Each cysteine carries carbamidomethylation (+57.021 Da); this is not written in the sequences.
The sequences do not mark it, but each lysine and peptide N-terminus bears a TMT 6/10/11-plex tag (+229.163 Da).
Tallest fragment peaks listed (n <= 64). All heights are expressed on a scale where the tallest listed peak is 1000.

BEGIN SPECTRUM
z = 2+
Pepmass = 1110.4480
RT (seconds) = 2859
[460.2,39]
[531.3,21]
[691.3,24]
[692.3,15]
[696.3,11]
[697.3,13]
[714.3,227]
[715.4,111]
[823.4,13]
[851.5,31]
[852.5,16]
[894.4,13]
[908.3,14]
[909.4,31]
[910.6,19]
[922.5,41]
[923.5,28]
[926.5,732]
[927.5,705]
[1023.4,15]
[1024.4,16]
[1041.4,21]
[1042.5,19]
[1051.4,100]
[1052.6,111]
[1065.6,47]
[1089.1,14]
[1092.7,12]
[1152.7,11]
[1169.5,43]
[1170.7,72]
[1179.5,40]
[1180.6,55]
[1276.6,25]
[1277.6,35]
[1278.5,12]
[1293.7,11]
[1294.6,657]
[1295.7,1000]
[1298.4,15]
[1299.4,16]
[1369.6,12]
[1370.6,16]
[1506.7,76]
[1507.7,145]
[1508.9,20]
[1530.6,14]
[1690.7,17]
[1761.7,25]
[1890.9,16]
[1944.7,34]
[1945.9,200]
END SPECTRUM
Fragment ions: 714.3 is y5, 926.5 is y7 +PD, 1041.4 is y8 +D, 1169.5 is y10 +GA, 460.2 is b2 +TE, 531.3 is b3 +A, 691.3 is b4 +C, 851.5 is b5 +C, 922.5 is b6 +A, 1051.4 is b7 +E, 1179.5 is b9 +GA, 1294.6 is b10 +D, 1506.7 is b12 +PD, 1944.7 is b15 +CYD, 909.4 is y7-17, 1276.6 is b10-18, 1277.6 is b10-17, 715.4 is y5+i, 852.5 is b5+i, 923.5 is b6+i, 1278.5 is b10-17+i
Sequence: TEACCAEGADPDCYDTR - high, 99%
Formula: C84[13C]4H135N24[15N]O36S3; Monoisotopic mass: 2218.8768 Da; Precursor error: +2.1 ppm; Intensity explained: 47%; Cleavages seen: 10 of 16; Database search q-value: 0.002; Protein's organism: Homo sapiens; Specificity: one end was not made by the enzyme; Stretches of unproven order: T1-E2, G8-A9, P11-D12, C13-D15, T16-R17

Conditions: Sample origin: Homo sapiens. BALF supernatant filtered, concentrated, albumin/IgG depleted, acetone precipitated, FASP trypsin digestion, TMT 10-plex labelling, pooled, C18 StageTip high-pH fractionation (10 fractions); nanoLC C18, Orbitrap Fusion Lumos, positive DDA SPS-MS3. Protease: trypsin. Instrument: Orbitrap Fusion Lumos; fragmentation: CID. Fragment m/z values are accurate only to about 0.5.